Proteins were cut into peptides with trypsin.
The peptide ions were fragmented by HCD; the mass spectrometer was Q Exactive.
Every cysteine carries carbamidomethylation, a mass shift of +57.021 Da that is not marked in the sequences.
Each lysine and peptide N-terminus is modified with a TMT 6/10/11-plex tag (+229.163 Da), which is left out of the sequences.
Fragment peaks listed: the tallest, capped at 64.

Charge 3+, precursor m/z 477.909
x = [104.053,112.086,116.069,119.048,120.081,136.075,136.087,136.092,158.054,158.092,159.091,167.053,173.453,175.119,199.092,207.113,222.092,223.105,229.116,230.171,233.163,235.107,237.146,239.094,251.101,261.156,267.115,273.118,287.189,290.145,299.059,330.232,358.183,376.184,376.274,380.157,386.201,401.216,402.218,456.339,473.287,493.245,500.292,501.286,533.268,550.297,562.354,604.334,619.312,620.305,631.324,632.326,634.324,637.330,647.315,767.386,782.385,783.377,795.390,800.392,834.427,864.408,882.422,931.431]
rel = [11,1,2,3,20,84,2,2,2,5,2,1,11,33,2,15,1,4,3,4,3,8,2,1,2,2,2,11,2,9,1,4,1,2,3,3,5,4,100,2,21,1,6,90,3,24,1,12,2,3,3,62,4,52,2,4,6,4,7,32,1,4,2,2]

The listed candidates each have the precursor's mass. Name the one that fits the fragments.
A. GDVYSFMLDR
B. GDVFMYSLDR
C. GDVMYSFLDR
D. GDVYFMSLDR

The answer is C. Matched b and y fragment ions: 6 for A, 6 for B, 12 for C and 6 for D.

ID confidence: high, 99%
Ion assignments: 104.053 -> imm(M); 112.086 -> imm(R-NH3); 120.081 -> imm(F); 136.075 -> imm(Y); 158.092 -> y1-NH3; 175.119 -> y1; 207.113 -> internal-SF-CO; 223.105 -> internal-YS-CO; 229.116 -> internal-LD; 230.171 -> cleaved tag; 235.107 -> internal-SF; 251.101 -> internal-YS; 273.118 -> y2-NH3; 287.189 -> b1; 290.145 -> y2; 376.184 -> internal-FLD; 386.201 -> y3-NH3; 402.218 -> b2; 473.287 -> a3; 501.286 -> b3; 533.268 -> y4-NH3; 550.297 -> y4; 604.334 -> a4; 620.305 -> y5-NH3; 632.326 -> b4; 637.330 -> y5; 782.385 -> y6-H2O; 795.390 -> b5; 800.392 -> y6; 864.408 -> b6-H2O; 882.422 -> b6; 931.431 -> y7